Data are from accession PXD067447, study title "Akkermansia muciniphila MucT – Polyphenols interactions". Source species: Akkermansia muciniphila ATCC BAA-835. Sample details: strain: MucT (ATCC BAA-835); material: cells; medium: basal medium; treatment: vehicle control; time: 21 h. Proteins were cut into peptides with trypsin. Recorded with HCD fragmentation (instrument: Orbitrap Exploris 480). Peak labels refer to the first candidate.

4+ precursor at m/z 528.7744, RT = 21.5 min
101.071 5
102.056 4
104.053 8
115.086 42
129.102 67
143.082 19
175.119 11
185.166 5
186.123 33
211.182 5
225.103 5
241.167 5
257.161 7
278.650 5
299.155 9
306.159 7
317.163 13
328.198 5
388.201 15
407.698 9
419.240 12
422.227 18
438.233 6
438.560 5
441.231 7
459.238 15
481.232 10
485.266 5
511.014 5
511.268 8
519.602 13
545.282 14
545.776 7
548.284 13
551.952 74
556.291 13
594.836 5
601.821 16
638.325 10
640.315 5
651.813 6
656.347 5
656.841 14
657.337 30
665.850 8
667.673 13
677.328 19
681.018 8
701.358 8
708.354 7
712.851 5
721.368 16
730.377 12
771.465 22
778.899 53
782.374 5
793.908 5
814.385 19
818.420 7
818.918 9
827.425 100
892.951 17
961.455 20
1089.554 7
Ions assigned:
| m/z | ion |
|---|---|
| 175.119 | y1 +R |
| 306.159 | y2 +M |
| 419.240 | y3 +L |
| 548.284 | y4 +E |
| 677.328 | y5 +E |
| 814.385 | y6 +H |
| 407.698 | y6^2 |
| 961.455 | y7 +F |
| 481.232 | y7^2 |
| 1089.554 | y8 +K |
| 545.282 | y8^2 |
| 601.821 | y9^2 +L |
| 665.850 | y10^2 +Q |
| 730.377 | y11^2 +E |
| 778.899 | y12^2 +P |
| 519.602 | y12^3 |
| 827.425 | y13^2 +P |
| 551.952 | y13^3 |
| 892.951 | y14^2 +M |
| 638.325 | y15^3 +K |
| 657.337 | y16^3 +G |
| 681.018 | y17^3 +A |
| 511.014 | y17^4 |
| 143.082 | b2 +AA |
| 328.198 | b4 +GK |
| 459.238 | b5 +M |
| 556.291 | b6 +P |
| 278.650 | b6^2 |
| 656.841 | y10-H2O^2 |
| 721.368 | y11-H2O^2 |
| 818.420 | y13-H2O^2 |
| 818.918 | y13-NH3^2 |
| 441.231 | b5-H2O |
| 115.086 | a2 |
| 186.123 | internal GK |
| 257.161 | internal AGK |
| 317.163 | internal GKM |
| 388.201 | internal AGKM |
| 101.071 | Imm-Q |
| 102.056 | Imm-E |
| 104.053 | Imm-M |
| 511.268 | y17^4 13C |
ID: AAGKMPPEQLKFHEELMR
Conf.: 0.99
Other contenders: none close
Calculated monoisotopic mass: 2111.0656 Da; Precursor mass error: +1.4 ppm; Explained intensity: 77%; From protein: Thioredoxin domain (Amuc_1841, B2UN47); Taxon: Akkermansia muciniphila; Observed mass: 2111.068 Da